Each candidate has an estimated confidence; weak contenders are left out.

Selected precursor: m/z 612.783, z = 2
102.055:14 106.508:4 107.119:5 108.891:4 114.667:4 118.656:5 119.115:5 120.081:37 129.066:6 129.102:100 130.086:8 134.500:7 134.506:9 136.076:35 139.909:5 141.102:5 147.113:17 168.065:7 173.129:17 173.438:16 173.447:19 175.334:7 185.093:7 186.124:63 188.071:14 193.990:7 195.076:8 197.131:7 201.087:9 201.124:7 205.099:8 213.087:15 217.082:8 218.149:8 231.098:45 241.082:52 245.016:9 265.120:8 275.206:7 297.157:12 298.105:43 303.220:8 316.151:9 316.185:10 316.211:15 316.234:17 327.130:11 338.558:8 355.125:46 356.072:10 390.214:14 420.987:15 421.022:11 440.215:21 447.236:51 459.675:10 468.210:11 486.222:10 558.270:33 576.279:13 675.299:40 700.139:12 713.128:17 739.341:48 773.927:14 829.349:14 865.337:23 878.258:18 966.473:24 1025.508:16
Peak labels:
a1: 102.055
imm. Y: 136.076
y1: 205.099
a2: 231.098
b2-H2O: 241.082
b3-H2O: 298.105
b4-H2O: 355.125
y3: 390.214
y4: 447.236
b5-H2O: 468.210
b5: 486.222
y5-H2O: 558.270
y5: 576.279
y6: 739.341
y9: 966.473
Rank 1: EEGGLYEGKGW
How sure: 0.99
Other contenders: nothing close
Calculated monoisotopic mass: 1223.5459 Da; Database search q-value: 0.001; Protein's organism: Homo sapiens; Precursor neutral mass: 1223.551 Da; Order not shown by the fragments: G3-L5, K9-G10

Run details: Source organism: Homo sapiens. Undigested sample; no protease applied. Analysis was carried out on Orbitrap Fusion.